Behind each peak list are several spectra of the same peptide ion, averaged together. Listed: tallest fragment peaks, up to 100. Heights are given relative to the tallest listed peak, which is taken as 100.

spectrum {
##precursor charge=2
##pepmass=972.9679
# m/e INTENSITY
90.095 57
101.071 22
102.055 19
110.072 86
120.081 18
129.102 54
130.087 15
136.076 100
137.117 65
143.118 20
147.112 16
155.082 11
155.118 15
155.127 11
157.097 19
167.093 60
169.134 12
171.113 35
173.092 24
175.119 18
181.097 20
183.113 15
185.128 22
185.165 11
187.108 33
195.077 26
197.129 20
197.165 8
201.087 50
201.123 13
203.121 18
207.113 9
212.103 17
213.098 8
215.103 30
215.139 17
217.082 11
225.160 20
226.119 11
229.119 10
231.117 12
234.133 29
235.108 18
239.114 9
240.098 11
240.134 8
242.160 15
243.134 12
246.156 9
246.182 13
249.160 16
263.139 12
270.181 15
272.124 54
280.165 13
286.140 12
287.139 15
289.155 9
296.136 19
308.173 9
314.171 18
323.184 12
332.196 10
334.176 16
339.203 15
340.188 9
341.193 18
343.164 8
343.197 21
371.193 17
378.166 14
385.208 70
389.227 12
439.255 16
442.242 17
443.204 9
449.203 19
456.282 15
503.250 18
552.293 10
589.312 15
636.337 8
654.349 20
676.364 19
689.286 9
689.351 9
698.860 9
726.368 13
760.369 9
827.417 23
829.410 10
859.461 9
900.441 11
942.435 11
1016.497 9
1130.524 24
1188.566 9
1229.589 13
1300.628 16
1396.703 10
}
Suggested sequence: GISEQELNEYQQNVQR[Label:13C(6)15N(4)]
P(correct): 0.90
Explained intensity: 13%
Bond coverage: 4 of 15
Matched peaks:
  136.076 Imm-Y
  171.113 b2+
  101.071 Imm-Q
  185.128 y1+
  654.349 y5+
  143.118 a2+
  102.055 Imm-E
  1188.566 y9+
  240.134 b3-H2O+

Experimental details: The sample was prepared from Escherichia coli. Method used for fragmentation: HCD.